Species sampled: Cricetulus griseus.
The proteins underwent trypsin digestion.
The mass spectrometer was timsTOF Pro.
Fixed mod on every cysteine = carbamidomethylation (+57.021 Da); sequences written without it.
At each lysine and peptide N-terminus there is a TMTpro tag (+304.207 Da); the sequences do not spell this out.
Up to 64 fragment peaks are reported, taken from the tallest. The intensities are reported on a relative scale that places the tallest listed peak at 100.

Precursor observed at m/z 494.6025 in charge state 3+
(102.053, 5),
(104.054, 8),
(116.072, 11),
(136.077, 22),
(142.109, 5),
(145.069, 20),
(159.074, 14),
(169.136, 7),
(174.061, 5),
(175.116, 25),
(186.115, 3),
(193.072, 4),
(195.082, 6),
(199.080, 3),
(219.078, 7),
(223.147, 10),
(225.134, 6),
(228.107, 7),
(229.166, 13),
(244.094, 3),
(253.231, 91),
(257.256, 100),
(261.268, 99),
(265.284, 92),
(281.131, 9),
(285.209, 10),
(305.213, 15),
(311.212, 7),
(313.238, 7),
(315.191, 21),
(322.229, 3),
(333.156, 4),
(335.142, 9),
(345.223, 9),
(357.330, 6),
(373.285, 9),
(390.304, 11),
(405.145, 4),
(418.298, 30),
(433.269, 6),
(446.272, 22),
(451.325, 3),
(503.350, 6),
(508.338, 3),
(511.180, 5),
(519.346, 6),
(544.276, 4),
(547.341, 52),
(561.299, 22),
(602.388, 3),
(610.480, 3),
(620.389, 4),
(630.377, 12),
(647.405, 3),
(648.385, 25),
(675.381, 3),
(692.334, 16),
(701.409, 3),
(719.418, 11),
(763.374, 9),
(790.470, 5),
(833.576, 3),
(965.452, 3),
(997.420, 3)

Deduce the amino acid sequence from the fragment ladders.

Precursor at m/z 494.6025 and 3+, hence neutral mass 1480.786 Da.

Stepping through the y ions from the C-terminus, beginning from water plus a proton (19.018):
y1 175.116: +156.098 = R
y ion 446.272: +271.156 = residues not identified by this step
y ion 561.299: +115.027 = D
y ion 692.334: +131.035 = M
y ion 763.374: +71.040 = A
Taking the last y ion from MH+ leaves 718.42 = residues not identified by this step

b series, N-terminal end first, starting from the mass of a proton (1.007):
b1 418.298: +417.291 = L/I with the terminal +304.21
b2 547.341: +129.043 = E
b3 648.385: +101.044 = T
b4 719.418: +71.033 = A
b5 790.470: +71.052 = A

These steps get as far as LETAAMD(271.156 Da)R, leaving the gaps open. L stands for leucine or isoleucine, which have the same mass.

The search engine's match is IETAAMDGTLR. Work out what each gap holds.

271.156: GTL, 271.153 by calculation
The whole peptide comes to 1480.788 Da, against 1480.786 measured.

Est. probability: 99%
Fragment ions: y1 175.116, y4 446.272, y5 561.299, y6 692.334, y7 763.374, b1 418.298, b2 547.341, b3 648.385, b4 719.418, b5 790.470, y5-NH3 544.276, b3-H2O 630.377, b4-H2O 701.409, a1 390.304, a2 519.346, a3 620.389, internal MDGT 405.145, imm. M 104.054, tag ion 305.213